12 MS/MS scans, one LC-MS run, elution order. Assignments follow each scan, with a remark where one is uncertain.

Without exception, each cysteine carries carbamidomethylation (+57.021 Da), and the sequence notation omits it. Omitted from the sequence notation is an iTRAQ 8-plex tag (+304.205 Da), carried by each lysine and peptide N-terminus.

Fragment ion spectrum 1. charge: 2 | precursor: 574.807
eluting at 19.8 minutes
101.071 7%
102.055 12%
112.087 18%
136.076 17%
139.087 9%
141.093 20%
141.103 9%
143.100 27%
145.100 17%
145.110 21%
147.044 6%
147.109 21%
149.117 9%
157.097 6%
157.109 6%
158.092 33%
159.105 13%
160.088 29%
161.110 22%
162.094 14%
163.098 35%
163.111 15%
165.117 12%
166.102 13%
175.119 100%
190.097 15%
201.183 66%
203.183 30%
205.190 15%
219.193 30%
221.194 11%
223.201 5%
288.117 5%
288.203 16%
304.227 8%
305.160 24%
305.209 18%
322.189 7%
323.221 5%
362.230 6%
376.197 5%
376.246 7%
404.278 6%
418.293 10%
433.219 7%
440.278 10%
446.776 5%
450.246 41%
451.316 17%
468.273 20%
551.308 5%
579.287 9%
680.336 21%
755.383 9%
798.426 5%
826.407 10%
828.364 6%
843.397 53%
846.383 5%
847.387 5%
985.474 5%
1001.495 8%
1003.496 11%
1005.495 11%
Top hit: YTEGAFR picked at isotope +1 [very high, 99%]
Mods: only the fixed ones | Chemical formula: C45[13C]7H78N13[15N]O15 | From protein: Isocitrate dehydrogenase [NADP] (icd, B0JL76) | Residues the ladder does not order: none
Identified fragments: 102.055 is imm(E), 112.087 is imm(R-NH3), 136.076 is imm(Y), 157.109 is y1-H2O, 158.092 is y1-NH3, 175.119 is y1, 288.117 is TEG internal, 305.160 is y2-NH3, 322.189 is y2, 376.197 is y3-NH3, 433.219 is y4-NH3, 440.278 is a1, 450.246 is y4, 468.273 is b1, 551.308 is b2-H2O, 579.287 is y5, 680.336 is y6, 755.383 is b4

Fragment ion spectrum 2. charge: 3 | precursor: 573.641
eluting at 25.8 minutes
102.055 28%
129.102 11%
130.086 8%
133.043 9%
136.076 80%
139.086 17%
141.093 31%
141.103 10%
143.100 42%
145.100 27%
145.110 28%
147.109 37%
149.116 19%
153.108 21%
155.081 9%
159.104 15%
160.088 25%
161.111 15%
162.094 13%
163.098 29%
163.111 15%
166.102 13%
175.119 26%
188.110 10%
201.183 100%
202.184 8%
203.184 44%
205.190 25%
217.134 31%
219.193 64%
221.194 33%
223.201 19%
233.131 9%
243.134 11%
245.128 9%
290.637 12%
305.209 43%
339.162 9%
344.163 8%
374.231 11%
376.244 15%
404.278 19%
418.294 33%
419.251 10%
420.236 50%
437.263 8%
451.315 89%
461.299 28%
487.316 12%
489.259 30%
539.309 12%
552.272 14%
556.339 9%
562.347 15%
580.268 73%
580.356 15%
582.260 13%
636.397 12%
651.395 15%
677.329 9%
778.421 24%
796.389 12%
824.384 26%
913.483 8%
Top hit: DCPFLEAEK picked at isotope +2 [very high, 99%]
Mods: only the fixed ones | Chemical formula: C62[13C]14H121N17[15N]2O23S | From protein: magnesium chelatase (chlH, B0JKC5) | Residues the ladder does not order: P3-F4, L5-E6
Identified fragments: 102.055 is imm(E), 133.043 is imm(C(cam)), 305.209 is intact tag, 420.236 is b1, 451.315 is y1, 552.272 is a2, 562.347 is y2-H2O, 580.268 is b2, 580.356 is y2, 651.395 is y3, 796.389 is a4, 824.384 is b4

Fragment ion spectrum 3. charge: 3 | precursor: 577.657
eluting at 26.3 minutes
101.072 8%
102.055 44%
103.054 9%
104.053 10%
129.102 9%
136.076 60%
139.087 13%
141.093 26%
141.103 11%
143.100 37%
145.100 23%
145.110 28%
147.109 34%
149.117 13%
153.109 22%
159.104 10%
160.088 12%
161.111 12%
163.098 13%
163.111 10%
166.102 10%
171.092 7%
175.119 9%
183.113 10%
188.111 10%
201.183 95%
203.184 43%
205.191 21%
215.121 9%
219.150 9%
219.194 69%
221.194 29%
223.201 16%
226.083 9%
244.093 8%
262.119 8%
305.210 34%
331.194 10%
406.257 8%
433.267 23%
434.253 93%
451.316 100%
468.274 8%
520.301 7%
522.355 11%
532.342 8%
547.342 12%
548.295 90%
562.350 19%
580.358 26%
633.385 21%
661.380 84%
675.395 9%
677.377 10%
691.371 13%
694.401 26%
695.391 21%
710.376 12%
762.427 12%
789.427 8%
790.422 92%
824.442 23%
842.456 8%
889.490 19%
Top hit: ENLEVFNEK picked at isotope +1 [very high, 98%]
Mods: only the fixed ones | Chemical formula: C63[13C]14H124N18[15N]2O24 | From protein: Methionine synthase (metH, B0JFV5) | Residues the ladder does not order: none
Identified fragments: 102.055 is imm(E), 305.210 is intact tag, 406.257 is a1, 434.253 is b1, 451.316 is y1, 520.301 is a2, 548.295 is b2, 562.350 is y2-H2O, 580.358 is y2, 633.385 is a3, 661.380 is b3, 677.377 is y3-NH3, 694.401 is y3, 762.427 is a4, 790.422 is b4, 824.442 is y4-NH3, 889.490 is b5

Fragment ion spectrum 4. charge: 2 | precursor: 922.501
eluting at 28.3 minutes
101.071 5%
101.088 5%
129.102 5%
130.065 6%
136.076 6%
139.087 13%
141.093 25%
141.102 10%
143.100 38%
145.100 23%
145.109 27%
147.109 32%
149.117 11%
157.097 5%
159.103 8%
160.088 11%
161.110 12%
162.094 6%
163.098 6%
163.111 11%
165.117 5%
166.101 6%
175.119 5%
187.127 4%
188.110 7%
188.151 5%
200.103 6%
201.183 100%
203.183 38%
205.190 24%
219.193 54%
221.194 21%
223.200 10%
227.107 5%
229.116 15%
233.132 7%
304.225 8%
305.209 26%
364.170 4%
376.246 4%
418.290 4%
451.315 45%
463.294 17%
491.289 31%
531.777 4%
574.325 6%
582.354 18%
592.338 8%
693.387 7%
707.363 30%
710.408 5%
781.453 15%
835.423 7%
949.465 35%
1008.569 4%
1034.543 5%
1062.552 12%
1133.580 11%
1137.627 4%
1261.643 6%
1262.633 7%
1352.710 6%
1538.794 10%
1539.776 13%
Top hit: WTDQNIAQMK picked at isotope +1 [very high, 99%]
Mods: only the fixed ones | Chemical formula: C67[13C]14H131N21[15N]2O23S | From protein: Leucine--tRNA ligase (leuS, B0JTS8) | Residues the ladder does not order: none
Identified fragments: 101.071 is imm(Q), 305.209 is intact tag, 451.315 is y1, 463.294 is a1, 491.289 is b1, 574.325 is b2-H2O, 582.354 is y2, 592.338 is b2, 693.387 is y3-NH3, 707.363 is b3, 710.408 is y3, 781.453 is y4, 835.423 is b4, 949.465 is b5, 1008.569 is y6, 1062.552 is b6, 1133.580 is b7, 1261.643 is b8, 1352.710 is y9

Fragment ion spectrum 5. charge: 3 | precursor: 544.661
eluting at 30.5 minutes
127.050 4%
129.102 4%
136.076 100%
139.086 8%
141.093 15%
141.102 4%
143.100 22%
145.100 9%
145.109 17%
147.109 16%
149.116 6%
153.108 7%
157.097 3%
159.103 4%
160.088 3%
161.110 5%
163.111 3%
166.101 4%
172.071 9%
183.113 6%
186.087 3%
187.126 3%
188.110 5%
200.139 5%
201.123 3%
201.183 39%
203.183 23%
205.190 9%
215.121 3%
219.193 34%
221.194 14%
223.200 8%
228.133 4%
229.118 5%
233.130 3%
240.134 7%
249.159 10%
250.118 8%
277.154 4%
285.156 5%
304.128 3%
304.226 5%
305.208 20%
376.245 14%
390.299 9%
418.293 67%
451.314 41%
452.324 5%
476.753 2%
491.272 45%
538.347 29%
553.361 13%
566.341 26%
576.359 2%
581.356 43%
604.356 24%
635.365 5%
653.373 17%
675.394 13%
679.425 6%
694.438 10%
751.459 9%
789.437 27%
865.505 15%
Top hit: LYLGNLDSK picked at isotope +1 [very high, 99%]
Mods: only the fixed ones | Chemical formula: C60[13C]14H123N17[15N]2O21 | From protein: GDP-mannose 4,6-dehydratase (gmd, B0JKM4) | Residues the ladder does not order: none
Identified fragments: 136.076 is imm(Y), 172.071 is GN internal, 200.139 is NL-CO internal, 201.123 is LD-CO internal, 228.133 is NL internal, 229.118 is LD internal, 249.159 is YL-CO internal, 277.154 is YL internal, 285.156 is LGN internal, 305.208 is intact tag, 390.299 is a1, 418.293 is b1, 451.314 is y1, 538.347 is y2, 553.361 is a2, 581.356 is b2, 635.365 is y3-H2O, 653.373 is y3, 694.438 is b3, 751.459 is b4, 865.505 is b5

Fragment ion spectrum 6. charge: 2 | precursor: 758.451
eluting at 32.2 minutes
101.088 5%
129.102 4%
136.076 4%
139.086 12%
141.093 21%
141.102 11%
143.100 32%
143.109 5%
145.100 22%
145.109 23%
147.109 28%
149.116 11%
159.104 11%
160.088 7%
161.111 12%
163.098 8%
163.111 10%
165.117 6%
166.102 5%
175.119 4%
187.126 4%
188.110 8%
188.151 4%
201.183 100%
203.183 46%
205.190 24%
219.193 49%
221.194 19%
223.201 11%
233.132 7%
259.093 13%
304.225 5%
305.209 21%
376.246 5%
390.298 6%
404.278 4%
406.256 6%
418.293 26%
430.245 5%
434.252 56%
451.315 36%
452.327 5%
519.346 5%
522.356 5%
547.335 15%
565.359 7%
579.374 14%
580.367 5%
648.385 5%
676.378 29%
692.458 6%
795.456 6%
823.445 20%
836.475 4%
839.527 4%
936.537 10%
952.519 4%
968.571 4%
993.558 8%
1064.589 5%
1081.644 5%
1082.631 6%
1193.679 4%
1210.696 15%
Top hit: ELEFLGAK picked at isotope +1 [very high, 99%]
Mods: only the fixed ones | Chemical formula: C56[13C]14H115N15[15N]2O19 | From protein: Putative DNA methylase (MAE_09530, B0JRM5) | Residues the ladder does not order: none
Identified fragments: 305.209 is intact tag, 406.256 is a1, 434.252 is b1, 451.315 is y1, 519.346 is a2, 522.356 is y2, 547.335 is b2, 579.374 is y3, 648.385 is a3, 676.378 is b3, 692.458 is y4, 795.456 is a4, 823.445 is b4, 839.527 is y5, 936.537 is b5, 968.571 is y6, 993.558 is b6, 1064.589 is b7, 1081.644 is y7

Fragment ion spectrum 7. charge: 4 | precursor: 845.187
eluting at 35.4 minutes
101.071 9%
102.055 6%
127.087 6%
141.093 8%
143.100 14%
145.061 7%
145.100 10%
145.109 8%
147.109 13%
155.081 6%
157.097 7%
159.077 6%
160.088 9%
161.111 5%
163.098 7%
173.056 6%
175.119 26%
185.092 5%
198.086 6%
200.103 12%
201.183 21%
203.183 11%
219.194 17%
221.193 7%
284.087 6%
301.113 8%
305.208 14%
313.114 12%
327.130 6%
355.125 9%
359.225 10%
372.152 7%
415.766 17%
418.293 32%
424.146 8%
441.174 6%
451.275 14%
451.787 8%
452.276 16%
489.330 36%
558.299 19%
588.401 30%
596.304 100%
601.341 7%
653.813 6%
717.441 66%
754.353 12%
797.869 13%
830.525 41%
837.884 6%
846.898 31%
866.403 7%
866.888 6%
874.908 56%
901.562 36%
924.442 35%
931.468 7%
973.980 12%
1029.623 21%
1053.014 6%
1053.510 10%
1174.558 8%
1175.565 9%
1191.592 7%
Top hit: LAVELAQN[+0.9840]GASAVVGPSGGSDGWAYRPSAQR picked at isotope +1 [low, 45%] / LAVELAQNGASAVVGPSGGSDGWAYRPSAQR picked at isotope +2 [low, 40%]
The 1 Da shift has two readings: isotope or deamidation.
From protein: Phycobilisome rod linker polypeptide (cpcC1, B0JHB8)
Identified fragments (top candidate): 101.071 is imm(Q), 102.055 is imm(E), 127.087 is GP-CO internal, 145.061 is SG internal, 155.081 is GP internal, 157.097 is VG internal, 159.077 is AS internal, 173.056 is N[+0.9840]G internal, 175.119 is y1, 185.092 is PS internal, 200.103 is AQ internal, 301.113 is QN[+0.9840]G internal, 372.152 is AQN[+0.9840]G internal, 418.293 is b1, 489.330 is b2, 558.299 is y5, 588.401 is b3, 596.304 is y10(2+), 653.813 is y11(2+), 717.441 is b4, 754.353 is y14(2+), 797.869 is y15(2+), 830.525 is b5, 837.884 is y16-NH3(2+), 866.403 is y17-NH3(2+), 874.908 is y17(2+), 901.562 is b6, 924.442 is y18(2+), 931.468 is y8-NH3, 973.980 is y19(2+), 1029.623 is b7, 1053.014 is y21(2+), 1053.510 is y21(2+) 13C, 1174.558 is y24(2+), 1191.592 is y10

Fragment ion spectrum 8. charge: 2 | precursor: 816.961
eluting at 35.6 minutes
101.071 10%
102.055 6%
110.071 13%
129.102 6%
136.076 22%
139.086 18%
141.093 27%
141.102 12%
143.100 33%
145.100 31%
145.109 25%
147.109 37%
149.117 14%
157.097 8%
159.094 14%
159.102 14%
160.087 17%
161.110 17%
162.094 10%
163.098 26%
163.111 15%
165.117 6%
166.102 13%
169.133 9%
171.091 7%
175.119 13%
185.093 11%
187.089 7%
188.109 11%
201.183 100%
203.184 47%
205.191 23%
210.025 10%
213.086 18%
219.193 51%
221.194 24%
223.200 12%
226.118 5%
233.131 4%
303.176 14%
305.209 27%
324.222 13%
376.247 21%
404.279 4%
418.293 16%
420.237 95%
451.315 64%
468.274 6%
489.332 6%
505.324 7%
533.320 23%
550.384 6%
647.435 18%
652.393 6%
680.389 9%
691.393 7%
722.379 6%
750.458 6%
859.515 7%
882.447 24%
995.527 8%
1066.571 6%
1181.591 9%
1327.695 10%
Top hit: DIFSDLADK picked at isotope +1 [very high, 99%]
Mods: only the fixed ones | Chemical formula: C59[13C]14H118N16[15N]2O23 | From protein: Regulatory protein CII (MAE_18750, B0JWL7) | Residues the ladder does not order: S4-D5
Identified fragments: 305.209 is intact tag, 420.237 is b1, 451.315 is y1, 505.324 is a2, 533.320 is b2, 652.393 is a3, 680.389 is b3, 750.458 is y4, 882.447 is b5, 995.527 is b6, 1066.571 is b7, 1181.591 is b8

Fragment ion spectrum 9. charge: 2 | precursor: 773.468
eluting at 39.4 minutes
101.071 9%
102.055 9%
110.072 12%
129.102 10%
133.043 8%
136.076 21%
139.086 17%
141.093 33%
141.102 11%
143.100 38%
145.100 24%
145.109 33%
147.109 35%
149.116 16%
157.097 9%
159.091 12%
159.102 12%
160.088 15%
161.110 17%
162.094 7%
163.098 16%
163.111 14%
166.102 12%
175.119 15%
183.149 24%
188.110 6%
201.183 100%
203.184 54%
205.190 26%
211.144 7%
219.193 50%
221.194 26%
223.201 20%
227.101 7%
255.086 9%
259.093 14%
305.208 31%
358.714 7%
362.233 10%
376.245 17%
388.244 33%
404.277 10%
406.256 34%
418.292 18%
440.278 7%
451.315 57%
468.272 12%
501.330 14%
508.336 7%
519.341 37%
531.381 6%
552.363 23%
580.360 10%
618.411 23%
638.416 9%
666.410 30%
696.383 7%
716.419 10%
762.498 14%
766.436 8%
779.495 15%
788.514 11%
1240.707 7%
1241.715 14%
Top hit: TLFLWEK picked at isotope +1 [very high, 99%]
Mods: only the fixed ones | Chemical formula: C61[13C]14H117N15[15N]2O17 | From protein: McyB protein (mcyB, B0JPV4) | Residues the ladder does not order: none
Identified fragments: 102.055 is imm(E), 159.091 is imm(W), 406.256 is b1, 451.315 is y1, 501.330 is b2-H2O, 519.341 is b2, 580.360 is y2, 638.416 is a3, 666.410 is b3, 766.436 is y3, 779.495 is b4

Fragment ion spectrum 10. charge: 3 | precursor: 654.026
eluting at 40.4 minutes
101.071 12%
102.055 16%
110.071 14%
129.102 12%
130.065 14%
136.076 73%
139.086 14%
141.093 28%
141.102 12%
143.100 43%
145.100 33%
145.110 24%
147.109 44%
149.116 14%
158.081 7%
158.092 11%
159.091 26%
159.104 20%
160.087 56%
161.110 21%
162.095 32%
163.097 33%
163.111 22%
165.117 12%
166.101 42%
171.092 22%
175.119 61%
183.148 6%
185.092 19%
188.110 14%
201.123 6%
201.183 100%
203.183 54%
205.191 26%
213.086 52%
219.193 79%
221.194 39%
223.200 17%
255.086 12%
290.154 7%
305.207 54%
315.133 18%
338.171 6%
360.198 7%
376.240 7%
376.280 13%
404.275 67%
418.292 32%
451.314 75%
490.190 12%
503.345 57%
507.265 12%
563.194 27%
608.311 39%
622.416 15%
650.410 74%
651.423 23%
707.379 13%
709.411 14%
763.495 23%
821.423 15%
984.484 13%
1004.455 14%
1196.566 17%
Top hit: VVFLPDYNVTFGQR picked at isotope +1 [very high, 99%]
Mods: only the fixed ones | Chemical formula: C85[13C]7H139N22[15N]O24 | From protein: Alpha-1,4 glucan phosphorylase (MAE_04590, B0JNB7) | Residues the ladder does not order: P5-D6, G12-Q13
Identified fragments: 101.071 is imm(Q), 136.076 is imm(Y), 158.092 is y1-NH3, 175.119 is y1, 360.198 is y3, 376.280 is a1, 404.275 is b1, 490.190 is PDYN internal, 503.345 is b2, 507.265 is y4, 608.311 is y5, 622.416 is a3, 650.410 is b3, 707.379 is y6, 763.495 is b4, 821.423 is y7, 984.484 is y8, 1196.566 is y10

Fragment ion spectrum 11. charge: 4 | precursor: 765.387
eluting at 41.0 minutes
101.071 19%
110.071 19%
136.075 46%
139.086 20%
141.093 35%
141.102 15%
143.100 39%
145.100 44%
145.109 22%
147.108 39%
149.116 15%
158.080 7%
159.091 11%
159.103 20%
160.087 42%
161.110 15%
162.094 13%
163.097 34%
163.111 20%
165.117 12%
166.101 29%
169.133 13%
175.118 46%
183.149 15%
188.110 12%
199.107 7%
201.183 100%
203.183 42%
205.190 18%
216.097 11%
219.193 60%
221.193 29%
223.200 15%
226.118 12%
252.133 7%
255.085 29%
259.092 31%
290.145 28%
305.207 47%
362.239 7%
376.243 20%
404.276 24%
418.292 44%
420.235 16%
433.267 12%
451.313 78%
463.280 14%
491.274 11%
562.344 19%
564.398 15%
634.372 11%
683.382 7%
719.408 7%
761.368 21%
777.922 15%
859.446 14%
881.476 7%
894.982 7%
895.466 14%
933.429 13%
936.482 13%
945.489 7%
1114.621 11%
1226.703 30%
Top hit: DM[+15.9949]EIILRYVTYATFSGDGSVLDDR picked at isotope +2 [moderate, 70%]
Identified fragments: 136.075 is imm(Y), 175.118 is y1, 290.145 is y2, 305.207 is intact tag, 420.235 is b1, 761.368 is y7, 777.922 is b10(2+), 859.446 is b11(2+), 894.982 is b12(2+), 933.429 is y9, 936.482 is b13-H2O(2+), 945.489 is b13(2+)

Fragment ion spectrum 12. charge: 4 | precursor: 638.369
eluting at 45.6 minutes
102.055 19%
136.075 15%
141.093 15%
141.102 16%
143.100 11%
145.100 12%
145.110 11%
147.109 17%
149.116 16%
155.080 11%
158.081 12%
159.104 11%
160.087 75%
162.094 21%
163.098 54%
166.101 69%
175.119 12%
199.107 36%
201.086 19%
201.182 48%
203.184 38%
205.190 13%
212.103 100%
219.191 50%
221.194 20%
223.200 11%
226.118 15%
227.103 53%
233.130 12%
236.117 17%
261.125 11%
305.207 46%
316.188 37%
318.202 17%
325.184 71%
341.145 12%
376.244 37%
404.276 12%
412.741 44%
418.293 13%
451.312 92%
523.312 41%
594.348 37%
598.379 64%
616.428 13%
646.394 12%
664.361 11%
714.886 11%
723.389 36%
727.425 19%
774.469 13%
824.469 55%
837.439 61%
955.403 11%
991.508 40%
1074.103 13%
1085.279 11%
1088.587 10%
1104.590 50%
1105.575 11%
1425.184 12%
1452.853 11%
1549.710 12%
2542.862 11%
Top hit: AFAENPGLPNLLLAPEFK picked at isotope +1 [very high, 98%]
Mods: only the fixed ones | Chemical formula: C106[13C]14H189N27[15N]2O31 | From protein: 6-phosphogluconate dehydrogenase, decarboxylating (MAE_15220, B0JV10) | Residues the ladder does not order: P6-G7, P9-A14
Identified fragments: 102.055 is imm(E), 305.207 is intact tag, 325.184 is LPN internal, 376.244 is b1, 412.741 is y4(2+), 451.312 is y1, 523.312 is b2, 594.348 is b3, 598.379 is y2, 723.389 is b4, 727.425 is y3, 824.469 is y4, 837.439 is b5, 991.508 is b7, 1104.590 is b8

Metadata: The material is from Microcystis aeruginosa. Conditions of this sample: strain: FACHB-905; material: cells; medium: BG-11 with varied phosphorus; time: 7 days; mixed conditions: phosphorus 5.4 mg/L (2 replicates), 0.054 mg/L (3 replicates), 0 mg/L (3 replicates); fraction: SCX fraction 7. Digestion protease: trypsin. Data were collected with HCD fragmentation on Q Exactive HF.